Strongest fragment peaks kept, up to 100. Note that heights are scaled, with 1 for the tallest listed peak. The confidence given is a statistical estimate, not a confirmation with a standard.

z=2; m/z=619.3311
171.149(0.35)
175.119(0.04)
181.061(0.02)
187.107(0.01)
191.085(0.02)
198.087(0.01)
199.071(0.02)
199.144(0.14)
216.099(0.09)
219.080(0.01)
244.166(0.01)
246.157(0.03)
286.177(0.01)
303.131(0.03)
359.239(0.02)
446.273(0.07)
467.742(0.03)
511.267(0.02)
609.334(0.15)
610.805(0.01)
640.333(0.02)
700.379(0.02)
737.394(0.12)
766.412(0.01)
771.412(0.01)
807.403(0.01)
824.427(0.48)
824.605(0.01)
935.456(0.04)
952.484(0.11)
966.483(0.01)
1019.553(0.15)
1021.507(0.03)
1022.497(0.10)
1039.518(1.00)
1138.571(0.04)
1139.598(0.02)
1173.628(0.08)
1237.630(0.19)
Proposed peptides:
* VVSQSQYSLAR, 0.99
Intensity explained: 81%; Backbone bonds with an ion: 9 of 10; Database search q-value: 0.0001; Order taken from the database: none
Identified fragments: y9+ (1039.52) | y7+ (824.43) | a2+ (171.15) | y5+ (609.33) | b2+ (199.14) | y6+ (737.39) | y8+ (952.48) | y9-NH3+ (1022.50) | int. SQ (216.10) | y4+ (446.27) | y1+ (175.12) | y8-NH3+ (935.46) | y9-H2O+ (1021.51) | y2+ (246.16) | y8-H2O++ (467.74) | int. SQS (303.13) | y3+ (359.24) | int. VS (187.11) | b3+ (286.18) | y7-NH3+ (807.40) | int. SQ-H2O (198.09)

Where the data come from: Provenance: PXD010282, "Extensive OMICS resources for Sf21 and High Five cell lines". The study's record names Spodoptera frugiperda and Trichoplusia ni. Sample details: strain: High Five; material: cells; extract: tryptic peptides, high pH reversed-phase prefractionated; method: MaxQuant Andromeda peak list, HCD FTMS. Digestion was done with trypsin. These are deconvoluted peaks, so an ion of higher charge, the precursor included, can appear at its 1+ m/z.